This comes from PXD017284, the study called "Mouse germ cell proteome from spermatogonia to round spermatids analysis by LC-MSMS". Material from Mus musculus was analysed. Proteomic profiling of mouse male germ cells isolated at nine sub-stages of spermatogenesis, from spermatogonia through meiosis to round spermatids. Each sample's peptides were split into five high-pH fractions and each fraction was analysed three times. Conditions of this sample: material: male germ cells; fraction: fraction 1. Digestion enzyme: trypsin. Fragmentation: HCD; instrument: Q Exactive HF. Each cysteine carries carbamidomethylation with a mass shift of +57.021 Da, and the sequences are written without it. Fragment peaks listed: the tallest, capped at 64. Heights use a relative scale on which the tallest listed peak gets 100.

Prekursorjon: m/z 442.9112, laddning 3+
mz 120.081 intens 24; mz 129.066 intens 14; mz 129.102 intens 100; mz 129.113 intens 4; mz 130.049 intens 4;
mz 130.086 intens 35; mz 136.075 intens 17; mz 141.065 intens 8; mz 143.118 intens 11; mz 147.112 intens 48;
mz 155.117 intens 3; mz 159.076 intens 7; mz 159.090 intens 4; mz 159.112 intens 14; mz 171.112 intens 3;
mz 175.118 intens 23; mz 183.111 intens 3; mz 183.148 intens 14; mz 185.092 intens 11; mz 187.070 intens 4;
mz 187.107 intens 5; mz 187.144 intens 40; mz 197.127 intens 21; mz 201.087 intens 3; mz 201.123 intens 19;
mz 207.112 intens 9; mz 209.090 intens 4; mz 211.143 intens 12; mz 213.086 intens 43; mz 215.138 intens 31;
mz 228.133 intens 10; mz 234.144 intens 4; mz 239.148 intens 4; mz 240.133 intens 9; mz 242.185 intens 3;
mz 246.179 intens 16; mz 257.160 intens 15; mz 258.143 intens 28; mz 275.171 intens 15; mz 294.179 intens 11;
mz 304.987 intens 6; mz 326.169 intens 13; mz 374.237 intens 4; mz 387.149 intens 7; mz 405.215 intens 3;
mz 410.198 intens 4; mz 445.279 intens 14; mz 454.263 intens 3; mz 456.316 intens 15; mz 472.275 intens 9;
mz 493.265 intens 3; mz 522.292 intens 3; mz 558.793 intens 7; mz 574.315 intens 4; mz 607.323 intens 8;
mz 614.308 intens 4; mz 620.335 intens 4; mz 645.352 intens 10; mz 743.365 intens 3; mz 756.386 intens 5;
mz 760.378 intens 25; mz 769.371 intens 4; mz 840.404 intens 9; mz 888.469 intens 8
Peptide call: LPDLKDAEAVQK
Probability: 0.99
Elemental formula: C58H99N15O20
Precursor mass error: -5.5 ppm
Intensity explained: 45%
Bonds covered: 11 of 11
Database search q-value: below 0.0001
Protein match: Mitochondrial import receptor subunit TOM20 homolog (Tomm20, Q9DCC8)
Location: 57-68
Taxon: Mus musculus
Measured neutral mass: 1325.712 Da
Peak identities: y(1)-H2O = 129.102, y(1)-NH3 = 130.086, y(1) = 147.112, a(2) = 183.148, b(2) = 211.143, y(2)-H2O = 257.160, y(2)-NH3 = 258.143, y(2) = 275.171, b(3) = 326.169, y(3) = 374.237, internal DAEA = 387.149, y(11)+++ = 405.215, y(4) = 445.279, internal PDLK = 454.263, y(10)++ = 558.793, y(5) = 574.315, y(11)++ = 607.323, y(6) = 645.352, y(7) = 760.378, y(8) = 888.469